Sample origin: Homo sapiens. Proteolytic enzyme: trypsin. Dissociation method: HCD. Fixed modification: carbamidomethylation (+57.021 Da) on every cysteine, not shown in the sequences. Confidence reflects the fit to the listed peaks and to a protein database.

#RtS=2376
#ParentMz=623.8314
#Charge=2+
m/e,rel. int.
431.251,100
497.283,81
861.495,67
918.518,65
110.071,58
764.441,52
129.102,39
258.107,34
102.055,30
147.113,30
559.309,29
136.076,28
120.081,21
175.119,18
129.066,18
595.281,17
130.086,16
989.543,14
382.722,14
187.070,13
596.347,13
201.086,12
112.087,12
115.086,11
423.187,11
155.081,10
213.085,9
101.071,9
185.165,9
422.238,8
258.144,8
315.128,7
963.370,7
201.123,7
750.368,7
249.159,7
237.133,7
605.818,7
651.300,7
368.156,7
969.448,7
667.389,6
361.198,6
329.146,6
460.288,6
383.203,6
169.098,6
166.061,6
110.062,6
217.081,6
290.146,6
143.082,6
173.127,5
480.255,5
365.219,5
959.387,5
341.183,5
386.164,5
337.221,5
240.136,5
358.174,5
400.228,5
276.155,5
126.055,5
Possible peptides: {"AGEAGPPAVPGPAR": "secure"}
Modified residues: none
Elemental formula: C54H87N17O17
Mass error: +1.3 ppm
Cleavages seen: 10 of 13
Order not fixed by the main ion series: A1-G2, G11-A13
Peaks accounted for: y9^2 431.251, y5 497.283, y9 861.495, y10 918.518, y8 764.441, b3 258.107, Imm-E 102.055, y1 175.119, b2 129.066, y11 989.543, y8^2 382.722, internal GE 187.070, y6 596.347, internal EA 201.086, Imm-R-NH3 112.087, internal GP 155.081, a2 101.071, internal PAVPG 422.238, internal GEAG 315.128, b9 750.368, b8 651.300, b5-H2O 368.156, y7 667.389, b4 329.146, y4-NH3 383.203, internal PA 169.098, y5-NH3 480.255, internal PPAV 365.219, b5 386.164, a5 358.174, y4 400.228